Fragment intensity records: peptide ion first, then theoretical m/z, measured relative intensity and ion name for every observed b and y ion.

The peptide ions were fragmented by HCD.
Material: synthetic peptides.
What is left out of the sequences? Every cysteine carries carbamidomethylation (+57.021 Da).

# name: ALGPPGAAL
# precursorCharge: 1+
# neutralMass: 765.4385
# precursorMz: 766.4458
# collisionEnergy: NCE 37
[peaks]
{132.102, 1} y(1),
{185.128, 13} b(2),
{203.139, 5} y(2),
{242.150, 15} b(3),
{274.176, 2} y(3),
{331.198, 2} y(4),
{339.203, 6} b(4),
{428.250, 53} y(5),
{436.255, 3} b(5),
{493.277, 6} b(6),
{525.303, 100} y(6),
{564.314, 11} b(7),
{582.325, 6} y(7),
{635.351, 2} b(8)
END

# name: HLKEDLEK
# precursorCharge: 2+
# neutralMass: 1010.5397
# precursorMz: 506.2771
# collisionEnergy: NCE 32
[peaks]
{147.113, 100} y(1),
{251.150, 29} b(2),
{389.239, 10} y(3),
{623.315, 13} b(5),
{633.309, 12} y(5),
{761.404, 44} y(6),
{865.441, 30} b(7),
{874.488, 31} y(7)
END

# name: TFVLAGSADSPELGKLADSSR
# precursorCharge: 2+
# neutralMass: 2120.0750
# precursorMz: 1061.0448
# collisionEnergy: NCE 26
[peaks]
{249.123, 43} b(2),
{348.192, 75} b(3),
{349.183, 77} y(3),
{461.276, 8} b(4),
{464.210, 13} y(4),
{532.313, 26} b(5),
{535.247, 22} y(5),
{589.334, 12} b(6),
{648.331, 30} y(6),
{676.366, 8} b(7),
{747.404, 9} b(8),
{766.881, 10} y(15)++,
{795.392, 24} y(16)++,
{830.910, 42} y(17)++,
{833.448, 25} y(8),
{862.430, 39} b(9),
{887.453, 79} y(18)++,
{936.987, 39} y(19)++,
{946.532, 14} y(9),
{949.463, 28} b(10),
{1172.627, 53} y(11),
{1259.659, 100} y(12),
{1374.686, 46} y(13),
{1532.755, 14} y(15),
{1589.777, 35} y(16),
{1660.814, 12} y(17)
END

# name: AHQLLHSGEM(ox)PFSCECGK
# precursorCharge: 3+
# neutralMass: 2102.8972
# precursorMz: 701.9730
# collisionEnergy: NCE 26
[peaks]
{204.134, 8} y(2),
{209.103, 100} b(2),
{337.162, 19} b(3),
{350.698, 11} b(6)++,
{364.165, 15} y(3),
{450.246, 10} b(4),
{487.246, 43} b(9)++,
{492.699, 44} y(8)++,
{493.208, 16} y(4),
{560.764, 90} b(10)++,
{563.330, 13} b(5),
{566.217, 16} y(9)++,
{653.238, 8} y(5),
{682.824, 12} b(12)++,
{702.765, 13} y(12)++,
{740.270, 36} y(6),
{771.294, 20} y(13)++,
{827.837, 11} y(14)++,
{884.379, 30} y(15)++,
{887.339, 12} y(7),
{948.408, 77} y(16)++,
{973.485, 16} b(9),
{984.391, 97} y(8),
{1404.523, 9} y(12)
END

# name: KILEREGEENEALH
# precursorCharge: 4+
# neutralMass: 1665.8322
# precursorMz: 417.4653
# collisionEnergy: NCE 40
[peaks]
{156.077, 100} y(1),
{170.603, 1} y(3)++,
{235.124, 1} y(4)++,
{242.186, 3} b(2),
{269.161, 31} y(2),
{320.711, 1} b(5)++,
{340.198, 10} y(3),
{355.270, 1} b(3),
{385.232, 1} b(6)++,
{413.743, 3} b(7)++,
{469.241, 3} y(4),
{478.264, 2} b(8)++,
{484.313, 1} b(4),
{542.785, 1} b(9)++,
{599.807, 1} b(10)++,
{640.414, 1} b(5),
{769.457, 1} b(6),
{826.478, 1} b(7),
{955.521, 1} b(8),
{1084.563, 1} b(9)
END

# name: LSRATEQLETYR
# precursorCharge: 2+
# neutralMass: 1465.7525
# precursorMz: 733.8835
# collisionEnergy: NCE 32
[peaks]
{175.119, 100} y(1),
{201.123, 15} b(2),
{338.182, 17} y(2),
{357.224, 43} b(3),
{393.709, 8} b(7)++,
{428.262, 7} b(4),
{439.230, 87} y(3),
{450.251, 7} b(8)++,
{514.772, 7} b(9)++,
{529.309, 8} b(5),
{565.296, 5} b(10)++,
{568.273, 20} y(4),
{633.826, 23} y(10)++,
{658.352, 55} b(6),
{677.341, 12} y(11)++,
{681.357, 31} y(5),
{786.410, 35} b(7),
{809.415, 68} y(6),
{899.495, 28} b(8),
{938.458, 35} y(7),
{1028.537, 81} b(9),
{1039.505, 53} y(8),
{1110.543, 98} y(9),
{1129.585, 29} b(10),
{1266.644, 12} y(10),
{1292.648, 33} b(11)
END

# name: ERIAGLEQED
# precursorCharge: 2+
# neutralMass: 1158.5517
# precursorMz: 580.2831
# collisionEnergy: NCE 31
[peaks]
{134.045, 22} y(1),
{263.087, 10} y(2),
{286.151, 8} b(2),
{320.692, 3} b(6)++,
{385.214, 7} b(7)++,
{391.146, 7} y(3),
{399.235, 4} b(3),
{449.243, 3} b(8)++,
{470.272, 18} b(4),
{513.764, 6} b(9)++,
{520.189, 1} y(4),
{527.294, 18} b(5),
{640.378, 78} b(6),
{769.420, 100} b(7),
{897.479, 61} b(8),
{1026.521, 5} b(9)
END

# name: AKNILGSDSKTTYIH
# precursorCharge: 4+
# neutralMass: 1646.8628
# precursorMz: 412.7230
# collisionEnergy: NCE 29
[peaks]
{156.077, 100} y(1),
{200.139, 41} b(2),
{214.137, 1} b(4)++,
{269.161, 13} y(2),
{314.182, 17} b(3),
{351.173, 2} y(9)+++,
{381.711, 4} y(6)++,
{425.227, 16} y(7)++,
{427.266, 55} b(4),
{432.224, 6} y(3),
{482.740, 11} y(8)++,
{526.256, 10} y(9)++,
{533.272, 7} y(4),
{554.767, 72} y(10)++,
{634.320, 18} y(5),
{762.414, 4} y(6),
{849.446, 3} y(7),
{964.473, 2} y(8)
END

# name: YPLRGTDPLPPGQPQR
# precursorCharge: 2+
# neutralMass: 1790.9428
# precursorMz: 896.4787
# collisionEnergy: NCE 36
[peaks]
{175.119, 8} y(1),
{261.123, 3} b(2),
{400.230, 7} y(3),
{530.309, 5} b(4),
{682.363, 3} y(6),
{779.416, 17} y(7),
{803.405, 86} b(7),
{814.947, 2} y(15)++,
{989.553, 100} y(9),
{1013.541, 7} b(9),
{1262.649, 3} y(12)
END

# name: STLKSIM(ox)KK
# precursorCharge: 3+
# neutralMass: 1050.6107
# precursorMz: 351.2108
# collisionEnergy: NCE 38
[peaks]
{147.113, 100} y(1),
{189.087, 17} b(2),
{275.208, 54} y(2),
{422.243, 42} y(3),
{430.266, 11} b(4),
{535.327, 14} y(4),
{622.359, 47} y(5),
{750.454, 12} y(6)
END